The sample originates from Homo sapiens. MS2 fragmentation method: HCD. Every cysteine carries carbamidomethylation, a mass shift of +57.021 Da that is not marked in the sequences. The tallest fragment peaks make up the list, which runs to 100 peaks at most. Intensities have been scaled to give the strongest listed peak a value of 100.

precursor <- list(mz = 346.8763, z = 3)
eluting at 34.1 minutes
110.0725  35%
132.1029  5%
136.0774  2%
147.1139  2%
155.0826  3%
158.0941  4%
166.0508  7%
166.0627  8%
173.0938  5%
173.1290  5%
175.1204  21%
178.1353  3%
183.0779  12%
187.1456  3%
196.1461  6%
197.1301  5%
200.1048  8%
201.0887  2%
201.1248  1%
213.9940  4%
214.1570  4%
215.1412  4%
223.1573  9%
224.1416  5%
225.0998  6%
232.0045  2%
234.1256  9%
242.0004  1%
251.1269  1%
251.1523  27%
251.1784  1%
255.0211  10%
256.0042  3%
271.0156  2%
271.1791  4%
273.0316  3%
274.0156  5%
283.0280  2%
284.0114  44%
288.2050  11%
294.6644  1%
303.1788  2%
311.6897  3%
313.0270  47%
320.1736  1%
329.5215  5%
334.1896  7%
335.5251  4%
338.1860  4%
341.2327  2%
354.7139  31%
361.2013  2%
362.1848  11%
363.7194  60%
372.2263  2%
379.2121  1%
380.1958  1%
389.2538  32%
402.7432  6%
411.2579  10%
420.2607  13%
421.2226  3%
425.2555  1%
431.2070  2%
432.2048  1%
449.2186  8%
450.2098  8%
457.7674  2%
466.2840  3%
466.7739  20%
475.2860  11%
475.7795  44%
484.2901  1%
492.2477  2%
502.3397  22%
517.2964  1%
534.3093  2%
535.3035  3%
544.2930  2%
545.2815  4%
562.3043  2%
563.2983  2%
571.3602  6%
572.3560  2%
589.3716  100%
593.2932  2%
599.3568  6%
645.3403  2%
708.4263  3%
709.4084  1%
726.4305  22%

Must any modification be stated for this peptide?
No modifications to list.

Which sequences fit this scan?
AQLHSLTLR
P(correct): 99%
Other candidates: none found

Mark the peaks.
589.3716 [y5], 363.7194 [y6^2+], 475.7795 [y8-NH3^2+], 110.0725 [H immonium], 389.2538 [y3], 354.7139 [y6-H2O^2+], 251.1523 [internal LH], 726.4305 [y6], 502.3397 [y4], 175.1204 [y1], 420.2607 [y7^2+], 183.0779 [b2-NH3], 288.2050 [y2], 475.2860 [y8-H2O^2+], 411.2579 [y7-H2O^2+], 223.1573 [internal LH-CO], 200.1048 [b2], 571.3602 [y5-H2O], 225.0998 [internal HS], 197.1301 [internal LT-H2O], 173.1290 [internal SL-CO], 338.1860 [internal LHS], 271.1791 [y2-NH3], 215.1412 [internal LT], 158.0941 [y1-NH3], 708.4263 [y6-H2O], 187.1456 [internal LT-CO], 372.2263 [y3-NH3], 201.1248 [internal SL], 709.4084 [y6-NH3], 484.2901 [y8^2+], 379.2121 [internal QLH], 320.1736 [internal LHS-H2O]

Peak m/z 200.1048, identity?
It is b2 at m/z 200.1048: the first 2 residues (AQ), charge 1+.